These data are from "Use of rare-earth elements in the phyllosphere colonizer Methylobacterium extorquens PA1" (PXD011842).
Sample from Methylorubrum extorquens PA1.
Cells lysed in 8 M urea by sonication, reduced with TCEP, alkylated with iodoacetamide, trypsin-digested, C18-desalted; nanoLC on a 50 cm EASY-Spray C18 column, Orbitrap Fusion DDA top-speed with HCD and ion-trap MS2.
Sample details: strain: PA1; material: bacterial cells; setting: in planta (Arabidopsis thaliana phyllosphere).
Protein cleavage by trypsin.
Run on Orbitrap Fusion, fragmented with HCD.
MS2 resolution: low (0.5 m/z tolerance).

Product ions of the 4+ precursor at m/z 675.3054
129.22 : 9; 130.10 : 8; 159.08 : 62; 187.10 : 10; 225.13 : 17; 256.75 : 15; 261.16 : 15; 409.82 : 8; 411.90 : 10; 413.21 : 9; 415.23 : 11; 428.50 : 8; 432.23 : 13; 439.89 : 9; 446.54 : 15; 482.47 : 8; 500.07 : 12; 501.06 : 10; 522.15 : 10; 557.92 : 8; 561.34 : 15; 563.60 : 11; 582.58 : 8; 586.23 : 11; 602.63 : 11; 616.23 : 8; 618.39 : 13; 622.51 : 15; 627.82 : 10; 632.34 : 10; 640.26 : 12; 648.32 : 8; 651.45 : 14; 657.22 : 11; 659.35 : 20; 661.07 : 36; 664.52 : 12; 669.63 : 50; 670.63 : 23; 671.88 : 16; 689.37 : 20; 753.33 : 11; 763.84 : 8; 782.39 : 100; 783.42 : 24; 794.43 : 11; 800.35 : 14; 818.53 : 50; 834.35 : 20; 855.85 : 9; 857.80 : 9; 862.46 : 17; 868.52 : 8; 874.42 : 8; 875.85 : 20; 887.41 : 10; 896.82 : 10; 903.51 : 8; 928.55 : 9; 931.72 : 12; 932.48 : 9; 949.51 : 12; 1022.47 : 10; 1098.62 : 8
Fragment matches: imm(W) (159.08), b2 (225.13), y6²⁺ (409.82), y3-NH3 (415.23), y3 (432.23), y4 (561.34), b13²⁺ (659.35), y5 (689.37), b15²⁺ (782.39), y6-H2O (800.35), y6 (818.53), y7 (949.51)
Leading candidate: SHKIGEVHEGAATMDWMEQEQER 90%
Chemical formula: C112H172N34O40S2
Monoisotopic mass: 2697.1911 Da
Error: +0.5 ppm
Cleavages seen: 8 of 22
Species: Methylorubrum extorquens